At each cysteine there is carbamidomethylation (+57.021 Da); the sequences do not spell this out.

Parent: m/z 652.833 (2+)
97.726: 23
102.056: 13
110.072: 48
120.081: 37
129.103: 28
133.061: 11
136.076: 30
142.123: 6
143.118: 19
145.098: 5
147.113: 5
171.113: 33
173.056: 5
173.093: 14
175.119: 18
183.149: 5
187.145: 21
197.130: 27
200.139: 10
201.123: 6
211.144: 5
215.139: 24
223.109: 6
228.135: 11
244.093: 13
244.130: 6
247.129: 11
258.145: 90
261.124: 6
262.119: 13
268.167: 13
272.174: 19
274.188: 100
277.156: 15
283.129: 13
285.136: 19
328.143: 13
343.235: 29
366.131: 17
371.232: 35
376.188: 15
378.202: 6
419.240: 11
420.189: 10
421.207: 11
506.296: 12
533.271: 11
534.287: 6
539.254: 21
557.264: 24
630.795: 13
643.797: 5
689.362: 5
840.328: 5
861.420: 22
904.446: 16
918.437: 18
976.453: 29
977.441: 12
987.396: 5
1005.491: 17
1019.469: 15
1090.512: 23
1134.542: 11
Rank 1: VAETGEEGLFPR - 0.99
Modifications: none | Elemental formula: C57H89N15O20 | Theoretical neutral mass: 1303.6408 Da | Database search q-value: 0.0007 | Taxon: Nematostella vectensis | Observed mass: 1303.651 Da
Fragment ions:
175.119  y1
272.174  y2
419.240  y3
904.446  y8
1005.491  y9
1134.542  y10
171.113  b2
143.118  a2
102.056  imm. E
120.081  imm. F

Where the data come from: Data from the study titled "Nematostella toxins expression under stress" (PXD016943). Source organism: Nematostella vectensis. Recorded for this sample: material: whole polyps (3 females pooled); strain: North Carolina population; treatment: control (20 °C, normal conditions). Digested with trypsin. MS/MS on Q Exactive, fragmentation by HCD.